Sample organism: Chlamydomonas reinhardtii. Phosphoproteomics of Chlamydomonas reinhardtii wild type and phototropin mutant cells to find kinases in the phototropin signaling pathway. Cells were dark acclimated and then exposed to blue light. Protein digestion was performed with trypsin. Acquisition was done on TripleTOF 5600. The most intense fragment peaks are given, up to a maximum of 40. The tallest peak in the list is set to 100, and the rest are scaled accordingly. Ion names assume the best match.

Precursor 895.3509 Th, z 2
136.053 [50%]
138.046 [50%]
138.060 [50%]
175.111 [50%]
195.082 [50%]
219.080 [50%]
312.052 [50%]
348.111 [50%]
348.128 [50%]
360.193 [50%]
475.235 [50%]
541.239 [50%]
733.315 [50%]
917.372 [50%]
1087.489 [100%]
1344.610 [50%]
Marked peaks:
ion	m/z
b2	219.080
b3	348.128
y4	360.193
y5	475.235
y7	733.315
y9-H3PO4	917.372
y11-H3PO4	1087.489
Hits:
1. AM(+15.99)EAGEGLS(+79.97)DEEDGGAR, 90%
Modified residues: oxidation on M2 and phosphorylation on S9; Molecular formula: C65H105N20O35PS; Monoisotopic mass: 1788.6510 Da; Intensity explained: 47%; Cleavages seen: 5 of 16; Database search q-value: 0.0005; Precursor neutral mass: 1788.687 Da; Residues whose order the peaks leave open: A1-M2, A4-D10, G14-R17